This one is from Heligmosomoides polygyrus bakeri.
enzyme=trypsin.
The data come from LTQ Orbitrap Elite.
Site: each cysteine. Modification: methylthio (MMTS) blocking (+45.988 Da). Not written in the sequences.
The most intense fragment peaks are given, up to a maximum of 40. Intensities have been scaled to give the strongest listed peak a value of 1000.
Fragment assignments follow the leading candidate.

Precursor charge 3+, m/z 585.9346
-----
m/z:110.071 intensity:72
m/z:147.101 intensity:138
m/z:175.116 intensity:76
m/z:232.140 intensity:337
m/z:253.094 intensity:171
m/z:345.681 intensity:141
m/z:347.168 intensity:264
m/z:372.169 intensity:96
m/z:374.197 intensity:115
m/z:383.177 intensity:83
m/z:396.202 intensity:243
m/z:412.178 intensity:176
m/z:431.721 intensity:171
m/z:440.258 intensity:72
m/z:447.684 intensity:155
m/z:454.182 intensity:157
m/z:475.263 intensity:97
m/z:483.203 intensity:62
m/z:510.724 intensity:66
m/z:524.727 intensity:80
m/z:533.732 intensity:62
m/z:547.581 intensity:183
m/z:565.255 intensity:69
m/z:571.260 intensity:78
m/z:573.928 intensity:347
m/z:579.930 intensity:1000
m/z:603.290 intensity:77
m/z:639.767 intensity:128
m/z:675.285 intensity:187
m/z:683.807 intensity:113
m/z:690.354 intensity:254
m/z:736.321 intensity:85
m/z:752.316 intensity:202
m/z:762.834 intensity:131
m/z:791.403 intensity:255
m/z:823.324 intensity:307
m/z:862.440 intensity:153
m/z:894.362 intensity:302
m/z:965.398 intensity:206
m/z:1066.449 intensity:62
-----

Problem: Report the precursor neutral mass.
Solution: 1754.782 Da, where the mass equals 3 times (m/z − 1.00728).

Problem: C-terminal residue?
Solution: Arginine [R].

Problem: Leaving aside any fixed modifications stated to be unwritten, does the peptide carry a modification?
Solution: Yes. Present: deamidation on N14.

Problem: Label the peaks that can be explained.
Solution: {"y2": 232.14, "y6²⁺": 345.68, "y3": 347.17, "y7²⁺": 396.20, "y8²⁺": 431.72, "b8²⁺": 447.68, "y4": 475.26, "b9²⁺": 483.20, "b10²⁺": 533.73, "prec-H2O³⁺": 579.93, "b5": 603.29, "y6": 690.35, "b14²⁺": 762.83, "y7": 791.40, "b7": 823.32, "y8": 862.44, "b8": 894.36, "b9": 965.40, "b10": 1066.45}

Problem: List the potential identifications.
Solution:
  RPEYGCAAATTNKN(deam)GR (99%)

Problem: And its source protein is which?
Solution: DNA-directed RNA polymerase (HPBE_LOCUS15579, A0A183G2N6), residues 121 to 136.

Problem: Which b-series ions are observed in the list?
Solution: b5, b7, b8, b9, b10 and b14.

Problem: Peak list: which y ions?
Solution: y2, y3, y4, y6, y7 and y8.

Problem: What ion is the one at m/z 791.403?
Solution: The signal at m/z 791.403 corresponds to y7, namely the last 7 residues (TTNKNGR), charge 1+.